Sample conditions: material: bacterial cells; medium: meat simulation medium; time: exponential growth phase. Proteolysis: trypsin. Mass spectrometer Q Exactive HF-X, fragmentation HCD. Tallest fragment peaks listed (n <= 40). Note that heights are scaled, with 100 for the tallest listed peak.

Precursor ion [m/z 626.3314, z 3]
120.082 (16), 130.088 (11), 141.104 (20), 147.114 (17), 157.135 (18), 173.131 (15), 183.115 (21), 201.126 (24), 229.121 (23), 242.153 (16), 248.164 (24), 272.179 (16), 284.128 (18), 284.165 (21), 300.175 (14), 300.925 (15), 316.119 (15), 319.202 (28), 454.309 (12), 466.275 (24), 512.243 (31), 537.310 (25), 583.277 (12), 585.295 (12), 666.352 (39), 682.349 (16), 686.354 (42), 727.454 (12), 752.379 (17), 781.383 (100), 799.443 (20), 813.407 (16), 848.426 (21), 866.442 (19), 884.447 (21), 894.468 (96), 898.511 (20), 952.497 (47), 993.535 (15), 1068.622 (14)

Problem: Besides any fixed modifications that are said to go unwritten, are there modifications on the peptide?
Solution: No reportable modification.

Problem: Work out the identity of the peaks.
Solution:
147.114 → y1 +K
248.164 → y2 +T
319.202 → y3 +A
466.275 → y4 +F
537.310 → y5 +A
666.352 → y6 +E
781.383 → y7 +D
894.468 → y8 +L
993.535 → y9 +V
201.126 → b2 +VT
585.295 → b6
813.407 → b8 +LD
884.447 → b9 +A
130.088 → y1-NH3
183.115 → b2-H2O
284.165 → b3-H2O
866.442 → b9-H2O
173.131 → a2
229.121 → internal-DL
284.128 → internal-PAD
316.119 → internal-DEA
512.243 → internal-PADLD
583.277 → internal-PADLDA
120.082 → immonium F

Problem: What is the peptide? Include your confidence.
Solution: VTTPADLDAVLDEAFATK
Confidence in the match: near certain, 99%
Another precursor seems to contribute: AIGLVIPELDGR, charge 2, m/z 626.87; its peaks: b3 242.153, b5 454.309, y6 686.354, y7 799.443, y8 898.511, y10 1068.622